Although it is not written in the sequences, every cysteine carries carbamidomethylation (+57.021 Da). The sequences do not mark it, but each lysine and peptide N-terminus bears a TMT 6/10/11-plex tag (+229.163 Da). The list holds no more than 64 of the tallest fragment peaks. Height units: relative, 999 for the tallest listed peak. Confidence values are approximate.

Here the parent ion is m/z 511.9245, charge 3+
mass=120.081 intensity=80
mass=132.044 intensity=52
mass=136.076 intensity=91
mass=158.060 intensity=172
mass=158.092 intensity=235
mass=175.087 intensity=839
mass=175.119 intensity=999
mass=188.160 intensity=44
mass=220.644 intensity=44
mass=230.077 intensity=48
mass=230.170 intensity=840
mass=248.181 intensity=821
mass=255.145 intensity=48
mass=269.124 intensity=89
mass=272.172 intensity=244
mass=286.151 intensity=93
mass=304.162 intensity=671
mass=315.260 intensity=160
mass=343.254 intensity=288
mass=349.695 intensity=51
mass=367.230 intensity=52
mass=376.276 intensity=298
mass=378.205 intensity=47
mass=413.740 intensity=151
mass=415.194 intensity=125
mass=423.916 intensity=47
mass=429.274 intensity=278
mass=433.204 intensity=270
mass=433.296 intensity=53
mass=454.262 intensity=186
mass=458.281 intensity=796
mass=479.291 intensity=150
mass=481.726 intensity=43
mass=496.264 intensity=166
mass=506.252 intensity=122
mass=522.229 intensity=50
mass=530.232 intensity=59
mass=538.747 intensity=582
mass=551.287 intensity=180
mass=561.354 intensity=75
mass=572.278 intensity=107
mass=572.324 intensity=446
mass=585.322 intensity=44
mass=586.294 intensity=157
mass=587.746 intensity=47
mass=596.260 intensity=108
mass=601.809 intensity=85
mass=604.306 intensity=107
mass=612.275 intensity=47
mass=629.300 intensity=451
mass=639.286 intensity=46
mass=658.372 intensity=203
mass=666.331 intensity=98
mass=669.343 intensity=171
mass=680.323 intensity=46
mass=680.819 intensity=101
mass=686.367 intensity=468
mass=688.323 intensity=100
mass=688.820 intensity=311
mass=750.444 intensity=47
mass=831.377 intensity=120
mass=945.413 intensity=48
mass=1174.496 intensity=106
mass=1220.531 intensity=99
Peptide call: LDNNW(+15.99)GREER (more likely than not, 75%)
Peak labels: [(158.092, "y1-NH3"), (175.119, "y1"), (230.077, "int(DN)"), (230.170, "tag ion"), (286.151, "y2-H2O"), (304.162, "y2"), (315.260, "a1"), (343.254, "b1"), (415.194, "y3-H2O"), (433.204, "y3"), (458.281, "b2"), (481.726, "y7(2+)"), (506.252, "prec-NH3(3+)"), (530.232, "y8-NH3(2+)"), (538.747, "y8(2+)"), (551.287, "b7(2+)"), (572.278, "y4-NH3"), (572.324, "b3"), (587.746, "y9-NH3(2+)"), (596.260, "y9(2+)"), (629.300, "y5-NH3"), (658.372, "a4"), (669.343, "b4-NH3"), (680.323, "b9(2+)"), (686.367, "b4"), (831.377, "y6-NH3"), (945.413, "y7-NH3"), (1174.496, "y9-NH3")]

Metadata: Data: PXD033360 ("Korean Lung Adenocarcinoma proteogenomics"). Material from Homo sapiens was analysed. The sample: material: lung tissue; clinical group: never-smoker lung adenocarcinoma without EGFR or ALK alteration; extract: tryptic peptides, high-pH reversed-phase fraction, global proteome; fraction: 5. The proteins had been digested by trypsin. The instrument was Q Exactive, and the fragmentation method was HCD.